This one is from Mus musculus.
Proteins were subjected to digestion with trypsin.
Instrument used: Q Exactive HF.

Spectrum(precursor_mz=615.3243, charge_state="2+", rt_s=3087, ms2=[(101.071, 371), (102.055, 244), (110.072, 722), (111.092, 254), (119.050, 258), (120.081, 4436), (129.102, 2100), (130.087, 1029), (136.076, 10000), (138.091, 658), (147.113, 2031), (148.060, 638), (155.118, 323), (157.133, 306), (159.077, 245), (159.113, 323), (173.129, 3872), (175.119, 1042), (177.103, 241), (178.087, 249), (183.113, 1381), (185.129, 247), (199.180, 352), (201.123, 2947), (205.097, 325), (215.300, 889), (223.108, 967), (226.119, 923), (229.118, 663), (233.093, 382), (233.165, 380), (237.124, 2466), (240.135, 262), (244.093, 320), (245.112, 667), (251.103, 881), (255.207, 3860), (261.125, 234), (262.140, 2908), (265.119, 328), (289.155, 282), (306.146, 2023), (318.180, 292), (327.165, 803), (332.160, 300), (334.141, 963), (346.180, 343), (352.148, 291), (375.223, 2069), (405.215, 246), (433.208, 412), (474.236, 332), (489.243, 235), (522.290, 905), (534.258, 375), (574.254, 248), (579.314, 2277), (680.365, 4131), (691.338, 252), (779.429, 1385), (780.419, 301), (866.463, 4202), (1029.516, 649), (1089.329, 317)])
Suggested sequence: VTYSVTGFLDK
Confidence: 99%
Elemental formula: C57H88N12O18 | Theoretical neutral mass: 1228.6340 Da | Matched intensity: 78% | Bond coverage: 9 of 10 | Protein match: Unconventional myosin-Ic (Myo1c, Q9WTI7) | Residues: 551-561 | Residues whose order the peaks leave open: V1-T2
Interpreted peaks: imm. F = 120.081; y1-H2O = 129.102; y1-NH3 = 130.087; imm. Y = 136.076; y1 = 147.113; internal TG = 159.077; a2 = 173.129; internal GF-CO = 177.103; b2-H2O = 183.113; b2 = 201.123; internal GF = 205.097; internal YS-CO = 223.108; internal LD = 229.118; internal YS-H2O = 233.093; internal TY-CO = 237.124; y2-NH3 = 245.112; internal YS = 251.103; y2 = 262.140; internal TY = 265.119; internal TGF = 306.146; internal GFL = 318.180; internal TYS-H2O = 334.141; b3-H2O = 346.180; internal TYS = 352.148; y3 = 375.223; internal VTGF = 405.215; b4-H2O = 433.208; y4 = 522.290; y5 = 579.314; y6 = 680.365; y7 = 779.429; y8 = 866.463; y9 = 1029.516